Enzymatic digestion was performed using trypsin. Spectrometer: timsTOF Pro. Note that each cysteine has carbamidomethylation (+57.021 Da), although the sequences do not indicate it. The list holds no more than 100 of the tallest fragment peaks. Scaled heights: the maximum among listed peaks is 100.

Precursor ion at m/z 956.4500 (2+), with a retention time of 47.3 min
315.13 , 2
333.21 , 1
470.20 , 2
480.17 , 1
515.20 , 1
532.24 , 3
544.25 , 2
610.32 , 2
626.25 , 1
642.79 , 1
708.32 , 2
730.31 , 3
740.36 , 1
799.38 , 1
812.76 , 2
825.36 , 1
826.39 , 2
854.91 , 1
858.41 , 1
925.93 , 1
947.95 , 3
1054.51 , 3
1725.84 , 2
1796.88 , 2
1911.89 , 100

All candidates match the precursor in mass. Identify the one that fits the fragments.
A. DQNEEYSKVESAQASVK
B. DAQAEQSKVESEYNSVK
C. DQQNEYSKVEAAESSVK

Candidate B.

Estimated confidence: 99%
Assigned peaks: 333.21 (y3 +SVK), 610.32 (y5 +YN), 826.39 (y7 +SE), 1054.51 (y9 +VE), 799.38 (y14^2), 1725.84 (y15 +Q), 1796.88 (y16 +A), 315.13 (b3 +DAQ), 730.31 (b7), 858.41 (b8 +K), 854.91 (y15-NH3^2), 626.25 (b6-NH3), 642.79 (b12-H2O^2), 825.36 (b15-NH3^2), 947.95 (parent-NH3^2), 1911.89 (parent)